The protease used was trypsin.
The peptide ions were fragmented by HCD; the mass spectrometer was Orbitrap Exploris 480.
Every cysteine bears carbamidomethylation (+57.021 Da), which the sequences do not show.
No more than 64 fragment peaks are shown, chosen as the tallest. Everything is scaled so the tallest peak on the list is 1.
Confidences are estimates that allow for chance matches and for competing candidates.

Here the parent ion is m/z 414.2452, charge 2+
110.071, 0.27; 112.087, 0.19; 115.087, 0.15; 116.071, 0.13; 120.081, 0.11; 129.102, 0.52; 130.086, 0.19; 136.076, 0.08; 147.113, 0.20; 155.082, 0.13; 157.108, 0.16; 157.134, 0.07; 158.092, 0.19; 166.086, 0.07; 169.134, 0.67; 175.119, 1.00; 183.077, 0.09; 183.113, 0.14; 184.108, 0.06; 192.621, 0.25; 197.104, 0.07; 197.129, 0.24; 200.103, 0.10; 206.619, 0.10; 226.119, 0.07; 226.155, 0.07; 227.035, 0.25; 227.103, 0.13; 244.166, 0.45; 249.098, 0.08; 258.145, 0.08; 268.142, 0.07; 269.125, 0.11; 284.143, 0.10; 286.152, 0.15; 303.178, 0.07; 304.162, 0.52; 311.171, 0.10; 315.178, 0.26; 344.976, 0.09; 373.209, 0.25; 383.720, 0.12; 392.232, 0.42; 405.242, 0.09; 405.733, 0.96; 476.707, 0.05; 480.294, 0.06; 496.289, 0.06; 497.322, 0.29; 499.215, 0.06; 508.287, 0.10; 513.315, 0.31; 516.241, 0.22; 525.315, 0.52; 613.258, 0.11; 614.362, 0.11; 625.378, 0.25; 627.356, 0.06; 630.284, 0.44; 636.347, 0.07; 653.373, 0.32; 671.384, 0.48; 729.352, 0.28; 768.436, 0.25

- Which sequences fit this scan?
  RGTPLQR - 0.99

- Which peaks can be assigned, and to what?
  Imm-R-NH3 = 112.087, y_1-H2O = 157.108, y_1-NH3 = 158.092, y_1 = 175.119, b_2-NH3 = 197.104, b_4++ = 206.619, y_2-NH3 = 286.152, y_2 = 303.178, b_3 = 315.178, precursor-H2O++ = 405.242, precursor-NH3++ = 405.733, y_4-NH3 = 496.289, a_5 = 497.322, b_5-NH3 = 508.287, y_4 = 513.315, b_5 = 525.315, y_5 = 614.362, a_6 = 625.378, b_6-NH3 = 636.347, b_6 = 653.373, y_6 = 671.384

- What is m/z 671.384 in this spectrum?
  The annotation at m/z 671.384 is y_6, which stands for the last 6 residues (GTPLQR), charge 1+.

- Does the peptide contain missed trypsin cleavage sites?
  1 skipped, after R1.

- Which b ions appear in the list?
  b3, b4, b5 and b6.